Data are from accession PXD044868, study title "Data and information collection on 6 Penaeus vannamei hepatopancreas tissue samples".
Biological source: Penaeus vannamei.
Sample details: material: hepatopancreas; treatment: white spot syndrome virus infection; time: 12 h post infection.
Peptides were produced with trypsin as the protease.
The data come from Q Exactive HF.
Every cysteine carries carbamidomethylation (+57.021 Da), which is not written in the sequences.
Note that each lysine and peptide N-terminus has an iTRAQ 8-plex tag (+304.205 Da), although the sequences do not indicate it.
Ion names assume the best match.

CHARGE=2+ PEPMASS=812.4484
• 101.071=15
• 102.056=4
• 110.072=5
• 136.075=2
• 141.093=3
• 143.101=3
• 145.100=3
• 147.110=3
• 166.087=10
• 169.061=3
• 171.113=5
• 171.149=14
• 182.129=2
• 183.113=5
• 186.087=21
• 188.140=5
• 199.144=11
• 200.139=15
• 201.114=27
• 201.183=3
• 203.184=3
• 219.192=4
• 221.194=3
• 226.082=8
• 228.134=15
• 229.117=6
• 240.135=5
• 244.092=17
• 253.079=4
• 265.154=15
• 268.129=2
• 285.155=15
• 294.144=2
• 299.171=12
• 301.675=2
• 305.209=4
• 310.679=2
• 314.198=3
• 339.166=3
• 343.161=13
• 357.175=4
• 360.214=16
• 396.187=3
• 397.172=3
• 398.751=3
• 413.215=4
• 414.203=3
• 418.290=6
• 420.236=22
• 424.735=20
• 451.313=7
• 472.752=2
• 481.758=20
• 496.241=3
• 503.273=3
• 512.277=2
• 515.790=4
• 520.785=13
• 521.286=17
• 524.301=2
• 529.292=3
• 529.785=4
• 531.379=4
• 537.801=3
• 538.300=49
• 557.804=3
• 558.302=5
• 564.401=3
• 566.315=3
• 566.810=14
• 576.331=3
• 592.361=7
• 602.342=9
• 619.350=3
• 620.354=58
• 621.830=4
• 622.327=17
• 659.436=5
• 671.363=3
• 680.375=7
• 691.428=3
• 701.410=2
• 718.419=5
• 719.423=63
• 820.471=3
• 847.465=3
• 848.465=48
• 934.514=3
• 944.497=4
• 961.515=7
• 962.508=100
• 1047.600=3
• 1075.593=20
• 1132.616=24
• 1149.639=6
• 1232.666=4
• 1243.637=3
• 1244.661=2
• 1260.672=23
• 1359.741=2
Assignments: {"101.071": "imm Q", "102.056": "imm E", "166.087": "y1", "171.113": "int. LG", "171.149": "int. VV-CO", "186.087": "int. GQ", "199.144": "int. VV", "200.139": "int. NL-CO", "226.082": "int. EN-H2O", "228.134": "int. NL", "229.117": "int. VE", "244.092": "int. EN", "265.154": "y2", "285.155": "int. NLG", "299.171": "int. LGQ", "339.166": "int. ENL-H2O", "343.161": "int. VEN", "357.175": "int. ENL", "413.215": "int. NLGQ", "420.236": "b1", "503.273": "b2-H2O", "521.286": "b2", "592.361": "a3", "602.342": "b3-H2O", "620.354": "b3", "691.428": "a4", "701.410": "b4-H2O", "719.423": "b4", "820.471": "a5", "848.465": "b5", "934.514": "a6", "944.497": "b6-H2O", "962.508": "b6", "1047.600": "a7", "1075.593": "b7", "1132.616": "b8", "1243.637": "b9-NH3", "1260.672": "b9", "1359.741": "b10"}
Best match: DTVVENLGQVVF (0.99)
Modifications: only the fixed ones
Molecular formula: C66[13C]7H118N17[15N]O23
Calculated monoisotopic mass: 1622.8822 Da
Precursor mass error: +0.0 ppm
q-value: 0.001
Source protein: Transmembrane 9 superfamily member (C7M84_013573, A0A423SVY9)
Protein positions: 101-112
Neutral mass: 1622.882 Da
Order not fixed by the main ion series: none